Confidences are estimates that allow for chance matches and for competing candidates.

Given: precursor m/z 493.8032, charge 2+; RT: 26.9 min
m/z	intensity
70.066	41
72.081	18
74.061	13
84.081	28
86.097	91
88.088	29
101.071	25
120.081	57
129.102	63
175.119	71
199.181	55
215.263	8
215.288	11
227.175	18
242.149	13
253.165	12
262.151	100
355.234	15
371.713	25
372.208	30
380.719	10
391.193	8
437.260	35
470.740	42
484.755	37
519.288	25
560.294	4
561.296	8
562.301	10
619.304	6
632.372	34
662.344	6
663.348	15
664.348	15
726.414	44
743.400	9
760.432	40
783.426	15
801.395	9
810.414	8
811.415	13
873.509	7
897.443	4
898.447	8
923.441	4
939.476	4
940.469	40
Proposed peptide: ILQLKESR
Assignment confidence: almost certain
Explained intensity: 54%
Bonds covered: 7 of 7
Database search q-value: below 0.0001
Protein: Splicing factor 3B subunit 2 (Sf3b2, Q3UJB0)
Position in protein: 259-266
Observed mass: 985.592 Da
Fragment assignments:
262.151: y2
86.097: imm L/I
175.119: y1
199.181: a2
760.432: y6
437.260: y7++
632.372: y5
372.208: y6-NH3++
84.081: imm K-NH3
519.288: y4
371.713: y6-H2O++
101.071: imm Q
227.175: b2
355.234: b3
242.149: int. LQ
380.719: y6++
743.400: y6-NH3
391.193: y3
873.509: y7

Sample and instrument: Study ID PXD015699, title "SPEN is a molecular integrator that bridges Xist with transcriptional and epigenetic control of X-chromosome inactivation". Material from Mus musculus was analysed. Recorded for this sample: material: nuclear extract; extract: GFP-trap immunoprecipitate. Digest: trypsin. Precursors were fragmented using HCD; instrument: Q Exactive HF-X.